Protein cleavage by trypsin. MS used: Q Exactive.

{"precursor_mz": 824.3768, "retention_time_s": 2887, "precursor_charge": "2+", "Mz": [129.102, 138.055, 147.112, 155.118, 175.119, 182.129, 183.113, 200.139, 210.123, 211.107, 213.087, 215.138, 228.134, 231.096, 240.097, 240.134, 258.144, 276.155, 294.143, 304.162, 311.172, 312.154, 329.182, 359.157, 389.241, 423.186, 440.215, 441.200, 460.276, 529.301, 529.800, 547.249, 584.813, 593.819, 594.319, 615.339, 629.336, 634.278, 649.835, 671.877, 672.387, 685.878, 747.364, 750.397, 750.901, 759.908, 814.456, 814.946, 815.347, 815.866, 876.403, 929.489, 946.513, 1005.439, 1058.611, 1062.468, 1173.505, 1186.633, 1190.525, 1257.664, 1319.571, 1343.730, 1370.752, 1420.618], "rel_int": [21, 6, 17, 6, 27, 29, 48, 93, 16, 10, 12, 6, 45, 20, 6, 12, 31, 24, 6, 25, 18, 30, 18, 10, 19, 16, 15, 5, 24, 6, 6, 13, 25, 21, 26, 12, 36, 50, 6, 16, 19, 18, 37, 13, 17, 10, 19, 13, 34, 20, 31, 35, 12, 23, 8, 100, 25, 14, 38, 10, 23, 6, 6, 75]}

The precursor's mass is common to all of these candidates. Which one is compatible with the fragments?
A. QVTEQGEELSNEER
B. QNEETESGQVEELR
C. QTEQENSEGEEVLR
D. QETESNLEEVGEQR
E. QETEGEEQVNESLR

A, i.e. QVTEQGEELSNEER. b and y ions that find a matching peak: 13 for A, 1 for B, 2 for C, 2 for D and 2 for E.

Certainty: firm, 99%
Assigned peaks: y9 at 1062.468, a2 at 200.139, y12 at 1420.618, y5 at 634.278, b2 at 228.134, y10 at 1190.525, y6 at 747.364, y7 at 876.403, b3-NH3 at 312.154, y1 at 175.119, y10-NH3 at 1173.505, y2 at 304.162, y8 at 1005.439, y11 at 1319.571, precursor-NH3^2 at 815.866, int TE at 231.096, b3-H2O at 311.172, b3 at 329.182, b2-H2O at 210.123, b4-H2O at 440.215, y4 at 547.249, int TE-H2O at 213.087, int TEQ at 359.157, b2-NH3 at 211.107, b4-NH3 at 441.200